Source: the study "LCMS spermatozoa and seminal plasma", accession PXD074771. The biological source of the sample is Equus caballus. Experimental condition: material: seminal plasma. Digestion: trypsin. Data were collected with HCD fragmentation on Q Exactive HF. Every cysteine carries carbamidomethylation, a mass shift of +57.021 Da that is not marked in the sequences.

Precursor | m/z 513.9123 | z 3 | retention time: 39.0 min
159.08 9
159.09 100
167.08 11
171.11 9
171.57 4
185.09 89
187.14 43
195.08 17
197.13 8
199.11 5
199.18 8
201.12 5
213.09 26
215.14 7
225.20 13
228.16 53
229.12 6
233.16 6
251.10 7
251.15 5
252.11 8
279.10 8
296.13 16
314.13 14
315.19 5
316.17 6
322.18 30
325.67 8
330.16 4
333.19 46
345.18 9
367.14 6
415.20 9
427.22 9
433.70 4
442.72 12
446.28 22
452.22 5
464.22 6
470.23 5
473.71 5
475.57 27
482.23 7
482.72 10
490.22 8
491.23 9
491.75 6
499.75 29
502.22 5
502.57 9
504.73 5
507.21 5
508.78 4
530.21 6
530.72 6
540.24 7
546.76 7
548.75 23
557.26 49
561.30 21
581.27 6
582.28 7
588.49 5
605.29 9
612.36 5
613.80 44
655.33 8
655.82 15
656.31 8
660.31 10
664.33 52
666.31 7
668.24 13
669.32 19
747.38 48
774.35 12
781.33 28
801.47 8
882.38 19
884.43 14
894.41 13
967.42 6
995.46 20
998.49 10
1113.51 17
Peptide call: DPTLDNHWDLWK - 0.99
Modifications: none | Monoisotopic mass: 1538.7154 Da | Precursor mass error: -0.2 ppm | Share of listed intensity explained: 65% | Backbone bonds with an ion: 10 of 11 | Protein match: Cathepsin S (CTSS, F6VUW2) | Position in protein: 22-33 | Precursor neutral mass: 1538.715 Da | Residues whose order the peaks leave open: W11-K12
Labelled peaks: 159.09 [immonium W], 171.11 [int PT-28], 185.09 [a_2], 187.14 [int TL-28], 195.08 [b_2-18], 197.13 [int TL-18], 199.11 [int PT], 201.12 [int LD-28], 213.09 [b_2], 215.14 [int TL], 229.12 [int LD], 252.11 [int NH], 296.13 [b_3-18], 314.13 [b_3], 316.17 [y_2-17], 330.16 [int TLD], 333.19 [y_2], 367.14 [int DNH], 415.20 [int WDL], 427.22 [b_4], 442.72 [y_6(2+)], 446.28 [y_3], 475.57 [y_11(3+)], 490.22 [b_8(2+)], 491.23 [y_7-17(2+)], 499.75 [y_7(2+)], 548.75 [y_8-17(2+)], 557.26 [y_8(2+)], 561.30 [y_4], 605.29 [y_9-17(2+)], 613.80 [y_9(2+)], 655.33 [y_10-18(2+)], 655.82 [y_10-17(2+)], 664.33 [y_10(2+)], 747.38 [y_5], 884.43 [y_6], 998.49 [y_7], 1113.51 [y_8]